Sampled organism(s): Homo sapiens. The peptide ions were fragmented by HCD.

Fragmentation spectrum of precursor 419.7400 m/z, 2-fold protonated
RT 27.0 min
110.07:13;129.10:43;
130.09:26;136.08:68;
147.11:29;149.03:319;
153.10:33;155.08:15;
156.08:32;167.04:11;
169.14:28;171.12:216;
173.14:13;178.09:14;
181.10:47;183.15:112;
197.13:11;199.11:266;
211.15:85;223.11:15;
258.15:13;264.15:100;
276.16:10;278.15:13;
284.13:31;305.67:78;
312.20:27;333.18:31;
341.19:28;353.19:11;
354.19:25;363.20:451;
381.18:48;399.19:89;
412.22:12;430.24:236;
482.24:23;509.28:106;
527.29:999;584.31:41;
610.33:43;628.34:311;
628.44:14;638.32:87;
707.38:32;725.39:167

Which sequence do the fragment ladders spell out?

Charge 2+ and m/z 419.7400 put the neutral mass of the precursor at 837.465 Da.

We read the y series from the C-terminus, starting from water plus a proton (19.018):
y1 147.11: +128.09 = K
y2 276.16: +129.05 = E
y3 333.18: +57.02 = G
y4 430.24: +97.06 = P
y5 527.29: +97.05 = P
y6 628.34: +101.05 = T
y7 725.39: +97.05 = P
From the last y ion to the whole peptide (MH+): 113.08 = L/I

b series | from N-terminus | start H+ (1.007):
b2 211.15: +210.14 = a gap consistent with L/I + P
b3 312.20: +101.05 = T

The peptide assignment is LPTPPGEK, for which the calculated mass is 837.460 Da. Note that the steps do not separate L from I.

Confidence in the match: very high, 99%
Annotation:
  129.10 y1-H2O
  130.09 y1-NH3
  147.11 y1
  155.08 internal PG
  171.12 internal PT-CO
  181.10 internal PT-H2O
  183.15 a2
  199.11 internal PT
  211.15 b2
  258.15 y2-H2O
  264.15 y5++
  276.16 y2
  284.13 internal PGE
  305.67 y6-H2O++
  312.20 b3
  333.18 y3
  353.19 internal TPPG
  354.19 y7-H2O++
  363.20 y7++
  381.18 internal PPGE
  430.24 y4
  509.28 y5-H2O
  527.29 y5
  610.33 y6-H2O
  628.34 y6
  707.38 y7-H2O
  725.39 y7